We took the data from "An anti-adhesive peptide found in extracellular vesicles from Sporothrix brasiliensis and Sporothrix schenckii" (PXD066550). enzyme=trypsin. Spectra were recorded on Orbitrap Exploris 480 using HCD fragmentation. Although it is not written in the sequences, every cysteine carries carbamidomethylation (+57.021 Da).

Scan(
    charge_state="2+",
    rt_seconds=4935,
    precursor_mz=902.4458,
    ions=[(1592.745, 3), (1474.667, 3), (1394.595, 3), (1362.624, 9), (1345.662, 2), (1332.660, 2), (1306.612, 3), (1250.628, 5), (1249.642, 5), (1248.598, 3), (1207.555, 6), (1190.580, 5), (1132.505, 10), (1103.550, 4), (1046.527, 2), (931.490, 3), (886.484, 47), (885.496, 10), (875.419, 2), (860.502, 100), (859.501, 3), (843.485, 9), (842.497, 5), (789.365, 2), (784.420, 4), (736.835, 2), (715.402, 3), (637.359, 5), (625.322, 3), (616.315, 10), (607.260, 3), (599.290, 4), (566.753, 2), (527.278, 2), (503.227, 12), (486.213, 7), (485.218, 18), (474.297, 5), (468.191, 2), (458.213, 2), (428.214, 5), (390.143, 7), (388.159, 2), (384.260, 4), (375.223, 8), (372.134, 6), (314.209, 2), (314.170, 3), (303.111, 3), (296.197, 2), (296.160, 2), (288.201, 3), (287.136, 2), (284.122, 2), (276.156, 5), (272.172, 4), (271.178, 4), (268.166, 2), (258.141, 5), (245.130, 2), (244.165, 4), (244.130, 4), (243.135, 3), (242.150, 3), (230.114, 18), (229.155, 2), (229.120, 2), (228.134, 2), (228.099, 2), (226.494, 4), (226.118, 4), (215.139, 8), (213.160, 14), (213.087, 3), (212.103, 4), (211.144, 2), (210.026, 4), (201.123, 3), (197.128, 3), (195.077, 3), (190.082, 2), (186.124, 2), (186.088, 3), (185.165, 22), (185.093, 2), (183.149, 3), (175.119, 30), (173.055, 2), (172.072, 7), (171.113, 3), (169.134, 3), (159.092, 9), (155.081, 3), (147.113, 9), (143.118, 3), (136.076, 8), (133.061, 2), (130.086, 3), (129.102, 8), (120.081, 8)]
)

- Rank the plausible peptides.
  VITQGDSGDFFYVVEK (99%)

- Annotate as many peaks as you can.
  a_2 = 185.165 | b_2 = 213.160 | y_12 = 1362.624 | y_1 = 147.113 | y_1-H2O = 129.102 | imm. Y = 136.076 | imm. F = 120.081 | y_3 = 375.223 | y_2-H2O = 258.141 | y_4 = 474.297 | y_2 = 276.156 | y_5 = 637.359 | y_10 = 1190.580 | y_6 = 784.420 | y_9 = 1103.550 | y_1-NH3 = 130.086 | y_7 = 931.490 | b_3 = 314.209 | y_13-H2O^2+ = 736.835 | b_3-H2O = 296.197 | y_8 = 1046.527

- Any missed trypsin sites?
  No.